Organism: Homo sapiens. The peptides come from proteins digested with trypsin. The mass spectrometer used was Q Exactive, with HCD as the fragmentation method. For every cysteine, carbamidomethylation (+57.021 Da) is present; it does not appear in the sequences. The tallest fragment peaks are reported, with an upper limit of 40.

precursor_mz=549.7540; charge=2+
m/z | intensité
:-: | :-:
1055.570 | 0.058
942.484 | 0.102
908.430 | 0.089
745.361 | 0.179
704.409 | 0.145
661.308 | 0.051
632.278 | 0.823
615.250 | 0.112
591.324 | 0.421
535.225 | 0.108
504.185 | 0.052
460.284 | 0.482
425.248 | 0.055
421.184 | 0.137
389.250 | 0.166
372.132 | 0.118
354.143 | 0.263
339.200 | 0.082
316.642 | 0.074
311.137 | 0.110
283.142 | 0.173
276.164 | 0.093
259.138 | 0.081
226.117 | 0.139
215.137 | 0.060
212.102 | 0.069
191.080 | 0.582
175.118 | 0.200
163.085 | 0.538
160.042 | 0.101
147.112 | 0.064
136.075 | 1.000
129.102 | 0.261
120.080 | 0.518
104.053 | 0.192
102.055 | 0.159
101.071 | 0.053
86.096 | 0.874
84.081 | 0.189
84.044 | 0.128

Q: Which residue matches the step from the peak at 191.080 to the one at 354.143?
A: The gap comes to 163.063. The residue that fits is tyrosine (Y), residue mass 163.063.

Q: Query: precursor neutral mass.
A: The m/z less the proton mass (1.00728), all multiplied by 2, is 1097.493 Da.

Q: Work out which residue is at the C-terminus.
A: K, that is, lysine.

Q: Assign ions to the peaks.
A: y1 = 147.112 | y3 = 421.184 | y4 = 535.225 | y5 = 632.278 | y5++ = 316.642 | y6 = 745.361 | y7 = 908.430 | b1 = 191.080 | b2 = 354.143 | y1-H2O = 129.102 | y5-NH3 = 615.250 | a1 = 163.085 | internal PN = 212.102 | internal PNC = 372.132 | immonium K-NH3 = 84.081 | immonium L/I = 86.096 | immonium F = 120.080 | immonium Y = 136.075

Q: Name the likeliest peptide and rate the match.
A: (+43.01)-FYLPNCNK (prob. 0.90)